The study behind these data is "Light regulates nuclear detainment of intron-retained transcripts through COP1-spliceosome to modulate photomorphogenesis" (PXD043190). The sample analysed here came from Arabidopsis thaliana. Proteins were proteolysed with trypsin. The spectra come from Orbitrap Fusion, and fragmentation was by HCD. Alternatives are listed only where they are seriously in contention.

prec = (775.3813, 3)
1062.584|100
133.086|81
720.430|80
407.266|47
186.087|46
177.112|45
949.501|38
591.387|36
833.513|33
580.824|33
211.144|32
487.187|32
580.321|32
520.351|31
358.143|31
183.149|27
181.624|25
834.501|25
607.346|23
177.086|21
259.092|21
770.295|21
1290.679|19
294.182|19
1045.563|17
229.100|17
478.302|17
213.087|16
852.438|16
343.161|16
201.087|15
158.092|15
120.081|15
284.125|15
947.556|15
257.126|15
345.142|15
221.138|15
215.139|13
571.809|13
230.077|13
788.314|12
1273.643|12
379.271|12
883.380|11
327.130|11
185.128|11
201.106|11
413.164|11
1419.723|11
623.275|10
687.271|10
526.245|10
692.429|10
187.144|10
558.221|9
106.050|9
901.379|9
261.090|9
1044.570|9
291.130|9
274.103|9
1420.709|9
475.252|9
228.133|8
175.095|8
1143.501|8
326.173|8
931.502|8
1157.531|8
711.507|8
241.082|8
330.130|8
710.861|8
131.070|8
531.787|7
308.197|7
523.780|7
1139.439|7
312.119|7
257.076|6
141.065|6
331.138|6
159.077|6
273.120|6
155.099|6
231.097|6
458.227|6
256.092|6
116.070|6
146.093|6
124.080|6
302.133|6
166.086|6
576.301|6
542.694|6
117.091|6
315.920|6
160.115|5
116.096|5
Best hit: IPPVLAELNDPMEEAETIANAS - 99%
Theoretical neutral mass: 2323.1253 Da | Precursor mass error: -1.4 ppm | Bonds covered: 16 of 21
Peaks accounted for: 106.050 -> y1 | 159.077 -> y2-H2O | 177.086 -> y2 | 183.149 -> a2 | 211.144 -> b2 | 257.126 -> ANA internal | 273.120 -> y3-H2O | 274.103 -> y3-NH3 | 284.125 -> AET-H2O internal | 291.130 -> y3 | 294.182 -> PPV internal | 302.133 -> AET internal | 308.197 -> b3 | 312.119 -> EEA-H2O internal | 327.130 -> NDP internal | 330.130 -> EEA internal | 343.161 -> LND internal | 345.142 -> y4-NH3 | 358.143 -> PME internal | 379.271 -> a4 | 407.266 -> b4 | 458.227 -> y5-NH3 | 475.252 -> y5 | 478.302 -> PPVLA internal | 487.187 -> PMEE internal | 520.351 -> b5 | 558.221 -> PMEEA internal | 576.301 -> y6 | 591.387 -> b6 | 607.346 -> PPVLAE internal | 687.271 -> PMEEAE internal | 720.430 -> b7 | 833.513 -> b8 | 947.556 -> b9 | 1044.570 -> b10-H2O | 1045.563 -> b10-NH3 | 1062.584 -> b10 | 1273.643 -> b12-NH3 | 1290.679 -> b12 | 1419.723 -> b13